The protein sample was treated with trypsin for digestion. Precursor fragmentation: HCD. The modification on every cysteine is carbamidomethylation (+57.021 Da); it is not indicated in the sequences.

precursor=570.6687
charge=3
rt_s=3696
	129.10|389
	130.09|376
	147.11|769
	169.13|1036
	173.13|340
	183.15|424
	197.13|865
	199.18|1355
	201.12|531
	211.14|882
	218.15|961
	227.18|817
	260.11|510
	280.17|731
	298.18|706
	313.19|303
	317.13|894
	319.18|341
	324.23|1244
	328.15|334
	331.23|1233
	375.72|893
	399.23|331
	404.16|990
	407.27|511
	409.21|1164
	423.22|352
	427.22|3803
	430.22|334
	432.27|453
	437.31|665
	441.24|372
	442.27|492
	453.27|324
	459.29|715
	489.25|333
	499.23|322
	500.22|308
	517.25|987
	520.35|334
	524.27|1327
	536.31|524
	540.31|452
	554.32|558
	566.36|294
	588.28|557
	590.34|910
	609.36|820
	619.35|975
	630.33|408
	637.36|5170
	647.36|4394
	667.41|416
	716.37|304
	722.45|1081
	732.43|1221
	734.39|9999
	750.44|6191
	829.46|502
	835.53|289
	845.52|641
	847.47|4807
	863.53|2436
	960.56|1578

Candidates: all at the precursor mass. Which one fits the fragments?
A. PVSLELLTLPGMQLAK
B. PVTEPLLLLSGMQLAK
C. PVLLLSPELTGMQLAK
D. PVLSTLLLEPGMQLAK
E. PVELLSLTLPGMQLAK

Best fit: B

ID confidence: confident, 99%
Annotated peaks:
129.10: y1-H2O
130.09: y1-NH3
147.11: y1
169.13: a2
183.15: int PL-CO
197.13: b2
199.18: int LL-CO
201.12: y2-NH3
211.14: int PL
218.15: y2
227.18: int LL
260.11: int MQ
280.17: b3-H2O
298.18: b3
313.19: int QLA
317.13: int GMQ
324.23: int PLL
328.15: int TEP
331.23: y3
399.23: a4
404.16: int SGMQ
409.21: b4-H2O
427.22: b4
437.31: int PLLL
441.24: int TEPL
442.27: y4-NH3
453.27: int EPLL
459.29: y4
524.27: b5
590.34: y5
609.36: a6
619.35: b6-H2O
630.33: y6-NH3
637.36: b6
647.36: y6
716.37: y7-H2O
722.45: a7
732.43: b7-H2O
734.39: y7
750.44: b7
829.46: y8-H2O
835.53: a8
845.52: b8-H2O
847.47: y8
863.53: b8
960.56: y9